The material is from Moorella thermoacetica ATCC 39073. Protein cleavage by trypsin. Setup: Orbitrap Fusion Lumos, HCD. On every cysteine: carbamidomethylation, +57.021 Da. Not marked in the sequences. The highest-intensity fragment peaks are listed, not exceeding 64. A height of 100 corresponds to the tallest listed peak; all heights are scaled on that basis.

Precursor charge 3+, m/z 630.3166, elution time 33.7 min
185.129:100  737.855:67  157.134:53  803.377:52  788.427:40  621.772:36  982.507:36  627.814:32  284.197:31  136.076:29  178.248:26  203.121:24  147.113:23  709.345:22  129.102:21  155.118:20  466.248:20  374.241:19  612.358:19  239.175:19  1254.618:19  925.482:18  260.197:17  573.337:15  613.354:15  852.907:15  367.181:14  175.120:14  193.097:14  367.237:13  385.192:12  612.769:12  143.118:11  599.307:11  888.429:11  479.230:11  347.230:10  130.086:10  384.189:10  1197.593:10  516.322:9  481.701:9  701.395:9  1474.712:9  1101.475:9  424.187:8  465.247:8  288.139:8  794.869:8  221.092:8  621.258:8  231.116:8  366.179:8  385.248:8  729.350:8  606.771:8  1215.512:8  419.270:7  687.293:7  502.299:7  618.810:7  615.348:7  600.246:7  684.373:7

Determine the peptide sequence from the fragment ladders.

The precursor ion at m/z 630.3166 carries charge 3+, so its neutral mass is 1887.928 Da.

y series, read from the C-terminus, beginning at water plus a proton (19.018):
y1 147.113: +128.095 = K
y2 260.197: +113.084 = L/I
y3 374.241: +114.044 = N
y4 502.299: +128.058 = Q
y5 573.337: +71.038 = A
y6 701.395: +128.058 = Q
y7 788.427: +87.032 = S
y8 925.482: +137.055 = H
y9 982.507: +57.025 = G
y11 1197.593: +215.086 = tentatively N + T, or Q + S, order unknown
y12 1254.618: +57.025 = G
y14 1474.712: +220.094 = tentatively G + Y, order unknown
MH+ - last y ion: 414.22 = a stretch that the mass alone does not identify

Reading from the N-terminal end, the b series starts at a proton (1.007):
b2 185.129: +184.122 = tentatively A + L/I, order unknown
b3 284.197: +99.068 = V

Given the precursor mass, the b ion at 284.197 and the y ion at 1474.712 break bonds that are 131.03 apart: M

What the steps support is <184.122>VM<220.094>G<215.086>GHSQAQNLK; they leave the rest open. Any L could be I.

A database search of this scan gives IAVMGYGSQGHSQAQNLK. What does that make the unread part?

184.122 Da is IA, whose residues add up to 184.121.
220.094 Da is GY, whose residues add up to 220.085.
215.086 Da is SQ, whose residues add up to 215.091.
Its calculated mass is 1887.926 Da, and the precursor gives 1887.928.

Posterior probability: 99%
Peak annotations: y1-H2O 129.10, y1-NH3 130.09, Y immonium 136.08, y1 147.11, a2 157.13, b2 185.13, internal-GY-CO 193.10, internal-VM-CO 203.12, internal-GY 221.09, internal-VM 231.12, y2 260.20, b3 284.20, internal-VMG 288.14, y3 374.24, y4 502.30, y5 573.34, y11++ 599.31, y12-H2O++ 618.81, y12++ 627.81, y6-NH3 684.37, y6 701.40, y13++ 709.35, y14-NH3++ 729.35, y14++ 737.86, y7 788.43, y15-NH3++ 794.87, y15++ 803.38, y16++ 852.91, y17++ 888.43, y8 925.48, y9 982.51, y11 1197.59, y12 1254.62, y14 1474.71